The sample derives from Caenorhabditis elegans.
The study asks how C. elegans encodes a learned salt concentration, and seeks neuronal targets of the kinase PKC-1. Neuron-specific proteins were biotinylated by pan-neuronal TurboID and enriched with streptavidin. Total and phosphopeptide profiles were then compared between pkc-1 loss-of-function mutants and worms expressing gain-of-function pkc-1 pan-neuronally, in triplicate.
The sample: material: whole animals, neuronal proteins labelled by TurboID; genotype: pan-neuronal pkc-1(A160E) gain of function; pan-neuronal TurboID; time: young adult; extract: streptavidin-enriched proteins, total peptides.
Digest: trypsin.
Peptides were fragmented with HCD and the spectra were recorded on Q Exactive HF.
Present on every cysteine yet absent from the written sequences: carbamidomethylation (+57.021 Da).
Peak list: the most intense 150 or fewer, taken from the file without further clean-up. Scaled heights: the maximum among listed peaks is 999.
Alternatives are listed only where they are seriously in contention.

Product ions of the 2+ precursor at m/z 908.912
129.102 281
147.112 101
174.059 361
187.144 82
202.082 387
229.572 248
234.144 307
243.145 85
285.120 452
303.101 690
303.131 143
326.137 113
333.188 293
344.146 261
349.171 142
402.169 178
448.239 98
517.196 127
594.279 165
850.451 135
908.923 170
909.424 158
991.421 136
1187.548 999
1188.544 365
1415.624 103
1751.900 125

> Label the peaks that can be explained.
333.188 y3+, 991.421 y8+, 1187.548 y10+, 594.279 y10++, 174.059 b1+, 303.101 b2+, 402.169 b3+, 517.196 b4+, 326.137 EVD-H2O internal, 344.146 EVD internal, 1188.544 y10+ 13C

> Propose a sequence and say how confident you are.
  [+42.0106]-MEVDLPVHNEYDASR	confident, 99%